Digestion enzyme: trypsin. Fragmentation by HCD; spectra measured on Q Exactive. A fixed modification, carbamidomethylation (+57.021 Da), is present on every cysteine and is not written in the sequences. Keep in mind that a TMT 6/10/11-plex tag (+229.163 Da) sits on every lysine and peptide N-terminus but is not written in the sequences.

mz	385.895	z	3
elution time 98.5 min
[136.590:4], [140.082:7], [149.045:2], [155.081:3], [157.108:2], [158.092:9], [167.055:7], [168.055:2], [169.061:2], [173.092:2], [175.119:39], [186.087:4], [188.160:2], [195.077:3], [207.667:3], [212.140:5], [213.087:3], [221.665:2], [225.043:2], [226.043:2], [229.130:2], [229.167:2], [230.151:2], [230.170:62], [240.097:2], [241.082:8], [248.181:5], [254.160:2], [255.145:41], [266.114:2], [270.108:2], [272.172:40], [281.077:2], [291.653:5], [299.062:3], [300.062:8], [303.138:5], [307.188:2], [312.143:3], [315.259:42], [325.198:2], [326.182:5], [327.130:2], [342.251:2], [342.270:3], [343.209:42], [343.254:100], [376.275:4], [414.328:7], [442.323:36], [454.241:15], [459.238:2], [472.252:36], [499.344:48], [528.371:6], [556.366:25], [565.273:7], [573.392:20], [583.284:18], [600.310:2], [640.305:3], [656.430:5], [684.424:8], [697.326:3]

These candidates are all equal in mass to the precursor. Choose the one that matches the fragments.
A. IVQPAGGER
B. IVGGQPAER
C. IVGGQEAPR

Result: C, IVGGQEAPR.

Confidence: very high, 99%
Ion assignments: 136.590 [y2++], 157.108 [y1-H2O+], 158.092 [y1-NH3+], 175.119 [y1+], 186.087 [internal-GQ], 230.170 [intact tag], 254.160 [y2-H2O+], 255.145 [y2-NH3+], 272.172 [y2+], 291.653 [y5-H2O++], 315.259 [a1+], 325.198 [y3-H2O+], 326.182 [y3-NH3+], 343.209 [y3+], 343.254 [b1+], 414.328 [a2+], 442.323 [b2+], 454.241 [y4-H2O+], 472.252 [y4+], 499.344 [b3+], 528.371 [a4+], 556.366 [b4+], 583.284 [y5-NH3+], 600.310 [y5+], 640.305 [y6-NH3+], 656.430 [a5+], 684.424 [b5+], 697.326 [y7-NH3+]